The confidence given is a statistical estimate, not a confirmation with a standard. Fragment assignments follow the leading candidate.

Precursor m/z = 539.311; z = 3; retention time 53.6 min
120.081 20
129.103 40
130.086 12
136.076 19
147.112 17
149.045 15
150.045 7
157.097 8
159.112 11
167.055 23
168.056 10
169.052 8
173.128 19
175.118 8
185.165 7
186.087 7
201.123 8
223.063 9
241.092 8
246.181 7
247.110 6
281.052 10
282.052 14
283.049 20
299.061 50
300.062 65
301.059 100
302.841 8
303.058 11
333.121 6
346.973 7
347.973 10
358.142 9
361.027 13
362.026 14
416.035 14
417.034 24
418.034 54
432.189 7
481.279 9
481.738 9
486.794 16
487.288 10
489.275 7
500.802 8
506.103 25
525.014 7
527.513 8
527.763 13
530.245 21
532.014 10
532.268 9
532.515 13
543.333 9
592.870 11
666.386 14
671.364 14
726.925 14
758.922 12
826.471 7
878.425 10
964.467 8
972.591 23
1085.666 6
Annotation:
129.103  a2
972.591  y9
147.112  y1
486.794  y9^2
726.925  y14-CH4SO^2
666.386  y12^2
758.922  y14^2
130.086  y1-NH3
592.870  y11^2
543.333  y10^2
157.097  b2
246.181  y2
432.189  b4
1085.666  y10
Sequence: VGQM[+15.9949]VISGVDRVLVK (prob. 99%)
PTMs: oxidation on M4
Monoisotopic mass: 1614.9127 Da
Share of listed intensity explained: 19%
Backbone bonds with an ion: 8 of 14
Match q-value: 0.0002
Taxon: Mus musculus
Order not shown by the fragments: S7-L13

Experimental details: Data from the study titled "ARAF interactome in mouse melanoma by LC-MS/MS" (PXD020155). The biological source of the sample is Mus musculus. Recorded for this sample: strain: NRAS-mutated mouse melanoma cells; material: cultured melanoma cells; medium: HAM F-12 with 10% fetal bovine serum; extract: anti-ARAF immunoprecipitation, on-bead tryptic digest. Protease for the digest: trypsin. Instrument used: Q Exactive HF-X. Fragmentation used: HCD.